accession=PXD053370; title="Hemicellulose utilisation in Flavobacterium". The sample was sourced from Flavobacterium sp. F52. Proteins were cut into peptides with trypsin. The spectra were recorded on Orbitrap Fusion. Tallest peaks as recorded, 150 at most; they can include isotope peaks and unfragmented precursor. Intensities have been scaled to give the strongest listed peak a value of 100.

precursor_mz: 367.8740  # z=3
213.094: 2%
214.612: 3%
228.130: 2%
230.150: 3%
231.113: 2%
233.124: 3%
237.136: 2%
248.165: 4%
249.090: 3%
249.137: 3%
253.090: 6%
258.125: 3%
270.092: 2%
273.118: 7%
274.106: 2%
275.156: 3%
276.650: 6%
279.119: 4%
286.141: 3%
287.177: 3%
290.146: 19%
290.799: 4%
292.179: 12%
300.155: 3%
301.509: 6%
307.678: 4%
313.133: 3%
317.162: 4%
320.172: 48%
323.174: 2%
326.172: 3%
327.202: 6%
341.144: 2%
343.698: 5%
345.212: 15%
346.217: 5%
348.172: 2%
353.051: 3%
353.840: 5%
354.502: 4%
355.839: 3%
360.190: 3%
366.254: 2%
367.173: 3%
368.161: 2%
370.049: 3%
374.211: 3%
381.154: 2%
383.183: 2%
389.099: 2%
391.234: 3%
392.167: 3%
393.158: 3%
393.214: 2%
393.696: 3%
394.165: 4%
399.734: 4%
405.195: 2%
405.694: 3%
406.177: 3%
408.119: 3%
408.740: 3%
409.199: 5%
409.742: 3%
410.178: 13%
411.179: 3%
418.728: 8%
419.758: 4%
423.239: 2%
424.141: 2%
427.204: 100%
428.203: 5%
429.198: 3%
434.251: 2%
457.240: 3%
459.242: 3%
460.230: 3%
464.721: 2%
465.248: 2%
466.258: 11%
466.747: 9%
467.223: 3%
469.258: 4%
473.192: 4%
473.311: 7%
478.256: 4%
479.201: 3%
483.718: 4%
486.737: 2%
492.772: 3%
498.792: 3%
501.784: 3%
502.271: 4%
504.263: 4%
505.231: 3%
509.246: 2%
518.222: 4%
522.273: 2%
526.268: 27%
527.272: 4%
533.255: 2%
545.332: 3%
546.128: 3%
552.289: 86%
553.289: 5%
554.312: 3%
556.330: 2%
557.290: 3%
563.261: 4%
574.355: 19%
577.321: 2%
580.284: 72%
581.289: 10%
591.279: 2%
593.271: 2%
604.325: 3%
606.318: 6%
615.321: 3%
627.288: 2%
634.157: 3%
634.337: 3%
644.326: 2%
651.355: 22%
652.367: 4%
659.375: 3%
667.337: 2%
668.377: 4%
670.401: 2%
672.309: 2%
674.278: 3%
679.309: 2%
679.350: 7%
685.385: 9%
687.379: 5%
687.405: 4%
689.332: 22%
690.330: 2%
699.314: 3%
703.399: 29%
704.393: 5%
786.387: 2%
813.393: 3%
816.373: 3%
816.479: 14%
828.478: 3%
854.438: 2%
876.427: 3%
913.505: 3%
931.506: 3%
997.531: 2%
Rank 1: VADLETKPTK
Certainty: 0.99
Mods: none | Chemical formula: C48H84N12O17 | Explained intensity: 17% | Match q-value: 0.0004 | Stretches of unproven order: none
Identified fragments: 230.150 y(2)-H2O+ | 248.165 y(2)+ | 286.141 b(3)+ | 327.202 y(3)-H2O+ | 345.212 y(3)+ | 346.217 y(3)+ isotope | 399.734 y(7)-H2O++ | 408.740 y(7)++ | 418.728 b(8)-H2O++ | 466.258 y(8)++ | 469.258 b(9)-H2O++ | 473.311 y(4)+ | 478.256 b(9)++ | 492.772 y(9)-H2O++ | 501.784 y(9)++ | 574.355 y(5)+ | 685.385 y(6)-H2O+ | 703.399 y(6)+ | 816.479 y(7)+ | 913.505 y(8)-H2O+ | 931.506 y(8)+